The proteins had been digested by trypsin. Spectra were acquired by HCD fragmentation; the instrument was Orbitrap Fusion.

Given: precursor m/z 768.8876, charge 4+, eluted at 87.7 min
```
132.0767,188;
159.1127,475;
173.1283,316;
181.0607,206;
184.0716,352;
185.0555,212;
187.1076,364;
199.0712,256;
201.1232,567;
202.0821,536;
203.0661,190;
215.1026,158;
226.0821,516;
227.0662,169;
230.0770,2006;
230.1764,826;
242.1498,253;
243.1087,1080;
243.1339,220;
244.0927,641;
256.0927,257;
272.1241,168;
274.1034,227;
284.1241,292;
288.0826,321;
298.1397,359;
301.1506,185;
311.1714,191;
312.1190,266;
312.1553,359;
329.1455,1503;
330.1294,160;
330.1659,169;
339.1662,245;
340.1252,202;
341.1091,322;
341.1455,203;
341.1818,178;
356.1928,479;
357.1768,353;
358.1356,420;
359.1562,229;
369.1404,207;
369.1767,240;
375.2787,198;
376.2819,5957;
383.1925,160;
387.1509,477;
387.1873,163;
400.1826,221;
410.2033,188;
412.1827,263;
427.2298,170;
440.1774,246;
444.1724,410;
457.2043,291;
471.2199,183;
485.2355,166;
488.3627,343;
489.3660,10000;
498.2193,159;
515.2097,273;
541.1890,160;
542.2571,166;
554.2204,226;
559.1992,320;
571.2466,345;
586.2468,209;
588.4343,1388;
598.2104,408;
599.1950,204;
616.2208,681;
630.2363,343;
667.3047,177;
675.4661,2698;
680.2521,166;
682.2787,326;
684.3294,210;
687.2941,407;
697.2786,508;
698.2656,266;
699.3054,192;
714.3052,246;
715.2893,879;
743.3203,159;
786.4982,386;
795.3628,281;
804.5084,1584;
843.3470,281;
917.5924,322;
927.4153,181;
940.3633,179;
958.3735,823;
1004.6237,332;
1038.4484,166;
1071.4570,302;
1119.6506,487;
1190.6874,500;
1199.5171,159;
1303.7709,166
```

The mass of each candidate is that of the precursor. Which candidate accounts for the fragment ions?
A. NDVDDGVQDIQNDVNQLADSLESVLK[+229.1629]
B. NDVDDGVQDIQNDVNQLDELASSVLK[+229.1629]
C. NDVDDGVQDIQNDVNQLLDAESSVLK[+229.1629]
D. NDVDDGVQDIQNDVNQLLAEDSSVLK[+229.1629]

Choice A (NDVDDGVQDIQNDVNQLADSLESVLK[+229.1629]).

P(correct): 0.99
Labelled peaks: 159.1127: int SV-CO, 173.1283: int SL-CO, 185.0555: int DS-H2O, 187.1076: int SV, 201.1232: int SL, 202.0821: a2, 203.0661: int DS, 215.1026: int DV, 230.0770: b2, 242.1498: int IQ, 243.1087: int QN, 243.1339: int LE, 244.0927: int QD, 256.0927: int ADS-H2O, 272.1241: int DGV, 274.1034: int ADS, 288.0826: int DDG, 301.1506: a3, 312.1190: b3-NH3, 312.1553: int SLE-H2O, 329.1455: b3, 330.1294: int DVD, 330.1659: int SLE, 356.1928: int IQN, 357.1768: int QDI, 358.1356: int QND, 376.2819: y1, 387.1509: int VDDG, 387.1873: int LADS, 400.1826: int DGVQ, 427.2298: int NQLA, 444.1724: b4, 457.2043: int QNDV, 471.2199: int DIQN, 485.2355: int QDIQ, 489.3660: y2, 541.1890: b5-H2O, 559.1992: b5, 588.4343: y3, 598.2104: b6-H2O, 599.1950: b6-NH3, 616.2208: b6, 675.4661: y4, 687.2941: a7, 697.2786: b7-H2O, 698.2656: b7-NH3, 715.2893: b7, 786.4982: y5-H2O, 804.5084: y5, 843.3470: b8, 917.5924: y6, 940.3633: b9-H2O, 958.3735: b9, 1004.6237: y7, 1071.4570: b10, 1119.6506: y8, 1190.6874: y9, 1199.5171: b11, 1303.7709: y10